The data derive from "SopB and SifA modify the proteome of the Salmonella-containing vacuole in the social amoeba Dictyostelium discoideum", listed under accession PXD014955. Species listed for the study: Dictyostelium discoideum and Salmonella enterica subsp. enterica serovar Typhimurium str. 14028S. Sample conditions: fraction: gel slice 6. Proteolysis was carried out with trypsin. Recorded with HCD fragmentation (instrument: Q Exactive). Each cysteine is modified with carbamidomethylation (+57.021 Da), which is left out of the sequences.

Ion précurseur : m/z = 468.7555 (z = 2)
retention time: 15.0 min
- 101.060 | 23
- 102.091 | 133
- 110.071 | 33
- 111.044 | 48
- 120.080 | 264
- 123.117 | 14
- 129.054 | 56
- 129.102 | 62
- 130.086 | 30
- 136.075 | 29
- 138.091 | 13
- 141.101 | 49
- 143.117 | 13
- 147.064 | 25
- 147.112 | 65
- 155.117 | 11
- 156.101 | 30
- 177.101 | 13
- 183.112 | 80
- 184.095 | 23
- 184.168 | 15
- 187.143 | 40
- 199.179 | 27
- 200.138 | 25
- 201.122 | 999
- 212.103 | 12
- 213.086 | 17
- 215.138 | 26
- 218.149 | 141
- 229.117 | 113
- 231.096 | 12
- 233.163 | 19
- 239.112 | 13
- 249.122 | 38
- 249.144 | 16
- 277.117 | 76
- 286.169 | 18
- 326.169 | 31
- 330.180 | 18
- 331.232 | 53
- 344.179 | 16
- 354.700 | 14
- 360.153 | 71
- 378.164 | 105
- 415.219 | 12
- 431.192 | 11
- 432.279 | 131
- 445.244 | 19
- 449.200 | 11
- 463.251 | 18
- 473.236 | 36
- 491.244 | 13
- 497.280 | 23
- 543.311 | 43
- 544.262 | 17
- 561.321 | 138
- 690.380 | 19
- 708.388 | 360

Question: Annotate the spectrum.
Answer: 147.112: y1, 218.149: y2, 331.232: y3, 432.279: y4, 561.321: y5, 708.388: y6, 354.700: y6^2, 229.117: b2, 129.102: y1-H2O, 130.086: y1-NH3, 200.138: y2-H2O, 543.311: y5-H2O, 690.380: y6-H2O, 201.122: a2, 187.143: internal TI-CO, 213.086: internal ET-H2O, 215.138: internal TI, 231.096: internal ET, 249.122: internal FE-CO, 277.117: internal FE, 326.169: internal ETI-H2O, 344.179: internal ETI, 360.153: internal FET-H2O, 378.164: internal FET, 415.219: internal ETIA, 491.244: internal LFET, 120.080: imm F

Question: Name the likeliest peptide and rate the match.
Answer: DLFETIAK
Conf.: secure
Close rivals: nothing close

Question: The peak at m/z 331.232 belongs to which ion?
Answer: m/z 331.232 is due to y3, that is, the last 3 residues (IAK), charge 1+.